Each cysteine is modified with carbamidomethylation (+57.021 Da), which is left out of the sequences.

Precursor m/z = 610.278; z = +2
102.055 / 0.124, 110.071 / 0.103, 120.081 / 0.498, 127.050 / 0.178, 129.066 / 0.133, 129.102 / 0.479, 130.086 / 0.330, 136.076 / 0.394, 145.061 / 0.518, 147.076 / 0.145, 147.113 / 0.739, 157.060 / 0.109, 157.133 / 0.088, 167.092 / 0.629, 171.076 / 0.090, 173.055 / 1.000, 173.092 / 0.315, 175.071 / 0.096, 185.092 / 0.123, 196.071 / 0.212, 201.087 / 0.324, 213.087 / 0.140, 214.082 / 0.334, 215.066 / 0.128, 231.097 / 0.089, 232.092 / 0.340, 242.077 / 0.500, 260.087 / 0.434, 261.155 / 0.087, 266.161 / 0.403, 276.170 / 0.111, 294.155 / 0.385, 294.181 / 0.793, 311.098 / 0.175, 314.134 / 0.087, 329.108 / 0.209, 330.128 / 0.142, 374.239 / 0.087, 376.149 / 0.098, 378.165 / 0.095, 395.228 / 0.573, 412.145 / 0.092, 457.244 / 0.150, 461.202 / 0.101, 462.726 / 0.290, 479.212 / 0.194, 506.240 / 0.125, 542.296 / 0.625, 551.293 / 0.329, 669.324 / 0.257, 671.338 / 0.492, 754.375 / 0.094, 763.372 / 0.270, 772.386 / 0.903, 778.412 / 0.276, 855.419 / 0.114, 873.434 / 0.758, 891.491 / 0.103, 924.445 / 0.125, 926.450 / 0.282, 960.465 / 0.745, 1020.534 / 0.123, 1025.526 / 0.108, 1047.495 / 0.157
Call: DGSSTTEFTFK, 99%
Chemical formula: C53H78N12O21; Cleavages seen: 9 of 10; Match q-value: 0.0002; Protein match: Protocadherin-like protein (LOC116305383, A0A6P8IZC5); Measured neutral mass: 1218.541 Da; Order taken from the database: D1-G2
Annotation: 102.055 (imm. E) | 120.081 (imm. F) | 129.102 (y1-H2O) | 130.086 (y1-NH3) | 145.061 (a2) | 147.076 (int SS-CO) | 147.113 (y1) | 157.060 (int SS-H2O) | 173.055 (b2) | 175.071 (int SS) | 213.087 (int TE-H2O) | 231.097 (int TE) | 232.092 (a3) | 242.077 (b3-H2O) | 260.087 (b3) | 276.170 (y2-H2O) | 294.181 (y2) | 329.108 (b4-H2O) | 378.165 (int TEF) | 395.228 (y3) | 479.212 (int TTEF) | 542.296 (y4) | 671.338 (y5) | 754.375 (y6-H2O) | 772.386 (y6) | 855.419 (y7-H2O) | 873.434 (y7) | 960.465 (y8) | 1047.495 (y9)

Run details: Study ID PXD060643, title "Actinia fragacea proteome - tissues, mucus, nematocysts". Taxonomy: Actinia fragacea. Protein cleavage by trypsin. The instrument was Q Exactive HF.